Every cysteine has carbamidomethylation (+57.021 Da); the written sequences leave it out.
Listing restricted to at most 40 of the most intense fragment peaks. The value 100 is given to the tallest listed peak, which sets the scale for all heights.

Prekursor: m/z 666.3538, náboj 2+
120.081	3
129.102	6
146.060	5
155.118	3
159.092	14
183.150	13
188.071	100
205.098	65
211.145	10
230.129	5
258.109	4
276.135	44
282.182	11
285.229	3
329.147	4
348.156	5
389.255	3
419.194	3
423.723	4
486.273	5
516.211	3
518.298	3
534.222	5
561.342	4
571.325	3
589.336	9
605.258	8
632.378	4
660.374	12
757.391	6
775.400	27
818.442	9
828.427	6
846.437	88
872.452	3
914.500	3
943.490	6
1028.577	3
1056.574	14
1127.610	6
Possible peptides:
* KIFEAADAPIAW: 99%
Modifications: none; Molecular formula: C64H94N14O17; Calculated mass: 1330.6921 Da; Precursor mass error: +0.7 ppm; Intensity explained: 73%; Precursor neutral mass: 1330.693 Da; Termini: one end was not made by the enzyme; Stretches of unproven order: K1-F3
Peaks accounted for:
* 205.098 = y1
* 276.135 = y2
* 486.273 = y4
* 389.255 = b3
* 518.298 = b4
* 589.336 = b5
* 660.374 = b6
* 775.400 = b7
* 846.437 = b8
* 423.723 = b8++
* 943.490 = b9
* 1056.574 = b10
* 1127.610 = b11
* 571.325 = b5-H2O
* 757.391 = b7-H2O
* 828.427 = b8-H2O
* 561.342 = a5
* 632.378 = a6
* 818.442 = a8
* 1028.577 = a10
* 183.150 = internal PI-CO
* 211.145 = internal PI
* 258.109 = internal AAD
* 282.182 = internal API
* 329.147 = internal AADA
* 348.156 = internal FEA
* 419.194 = internal FEAA
* 120.081 = immonium F
* 159.092 = immonium W

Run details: Taxon: Caenorhabditis elegans. Sample details: strain: syp-4::ha(ie29); gfp::cosa-1(meIs8); genotype: HA-tagged SYP-4, GFP-tagged COSA-1; material: meiotic nuclei from germline; time: young adult (48 hours after L1); medium: peptone-enriched nematode growth medium with E. coli OP50; treatment: bait: anti-HA antibody (SYP-4::HA); extract: anti-HA immunoprecipitation, in-gel digestion. For digestion, chymotrypsin was used.